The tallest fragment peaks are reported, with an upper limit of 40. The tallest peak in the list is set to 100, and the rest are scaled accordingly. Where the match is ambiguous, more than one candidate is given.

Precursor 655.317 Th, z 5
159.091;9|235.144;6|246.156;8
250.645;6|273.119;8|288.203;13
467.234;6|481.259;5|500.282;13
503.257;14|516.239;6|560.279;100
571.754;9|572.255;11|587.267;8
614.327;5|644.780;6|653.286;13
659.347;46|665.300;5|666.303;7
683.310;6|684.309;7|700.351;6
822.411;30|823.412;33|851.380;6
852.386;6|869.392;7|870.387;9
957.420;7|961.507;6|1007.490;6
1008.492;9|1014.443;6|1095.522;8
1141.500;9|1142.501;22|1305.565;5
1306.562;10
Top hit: TPSSDVLVFDYTKHPSKPDPSGEC[Propionamide]NPDLR (outside chance)
Measured neutral mass: 3271.549 Da
What each peak is: 288.203 y2+ | 500.282 y4+ | 250.645 y4++ | 614.327 y5+ | 587.267 b6+ | 700.351 b7+ | 1141.500 y10-NH3+

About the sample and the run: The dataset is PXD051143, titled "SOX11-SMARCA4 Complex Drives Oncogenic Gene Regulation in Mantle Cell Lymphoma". The sample under study is from Homo sapiens. The sample: strain: JVM2; material: nuclear protein extract; genotype: BioID2-SOX11 fusion; treatment: doxycycline 0.1 ug/mL and biotin 50 uM; time: 24 h; extract: streptavidin pull-down of biotinylated proteins. Proteolysis was carried out with trypsin. Instrument: Orbitrap Fusion Lumos (fragmentation by HCD).